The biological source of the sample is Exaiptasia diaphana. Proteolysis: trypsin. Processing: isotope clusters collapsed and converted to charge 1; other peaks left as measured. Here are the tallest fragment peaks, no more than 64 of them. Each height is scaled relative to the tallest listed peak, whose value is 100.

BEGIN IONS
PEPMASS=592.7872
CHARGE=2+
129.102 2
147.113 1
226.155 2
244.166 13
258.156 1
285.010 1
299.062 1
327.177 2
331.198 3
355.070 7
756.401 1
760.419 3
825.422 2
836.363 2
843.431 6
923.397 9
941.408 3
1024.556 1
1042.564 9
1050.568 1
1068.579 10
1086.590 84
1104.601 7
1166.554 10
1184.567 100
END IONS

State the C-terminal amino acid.
Lysine [K].

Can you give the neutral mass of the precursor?
1183.560 Da, the result of (m/z minus 1.00728) times 2.

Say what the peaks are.
y1 +K (147.113), y2 +P (244.166), y3 +S (331.198), y8 (760.419), b2 +RT (258.156), b9 (941.408), y1-H2O (129.102), y2-H2O (226.155), b3-H3PO4 (327.177), b8-H3PO4 (756.401), b8-H2O (836.363), b9-H3PO4 (843.431), b9-H2O (923.397), precursor (1184.567)

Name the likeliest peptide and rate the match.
{"RTS[+79.9663]ASASLSPK": 0.90, "RTSAS[+79.9663]ASLSPK": 0.05}